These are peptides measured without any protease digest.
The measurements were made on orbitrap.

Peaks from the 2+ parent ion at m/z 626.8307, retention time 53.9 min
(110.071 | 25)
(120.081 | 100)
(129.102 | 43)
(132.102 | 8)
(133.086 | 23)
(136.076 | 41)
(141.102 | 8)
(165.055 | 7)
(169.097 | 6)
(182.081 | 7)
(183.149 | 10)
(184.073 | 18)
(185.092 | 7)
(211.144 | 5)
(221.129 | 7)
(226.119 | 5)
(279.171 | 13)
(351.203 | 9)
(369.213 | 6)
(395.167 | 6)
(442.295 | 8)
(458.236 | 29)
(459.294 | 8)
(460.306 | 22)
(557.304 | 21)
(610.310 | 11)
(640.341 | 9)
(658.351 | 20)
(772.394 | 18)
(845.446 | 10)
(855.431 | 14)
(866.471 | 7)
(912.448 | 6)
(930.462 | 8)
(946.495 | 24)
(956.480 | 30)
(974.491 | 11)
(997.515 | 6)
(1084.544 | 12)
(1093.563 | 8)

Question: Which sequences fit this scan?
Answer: RSVDVTNTTFL
Match confidence: very strong, 99%

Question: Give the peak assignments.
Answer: immonium F = 120.081, y1 = 132.102, y2 = 279.171, b4 = 458.236, b5 = 557.304, b6-18 = 640.341, b6 = 658.351, b7 = 772.394, b8-18 = 855.431, a9 = 946.495, b9-18 = 956.480, b9 = 974.491

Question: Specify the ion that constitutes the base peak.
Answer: Ion immonium F is the peak at m/z 120.081: the immonium ion of phenylalanine.

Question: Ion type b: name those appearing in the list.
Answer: b4, b5, b6, b7 and b9.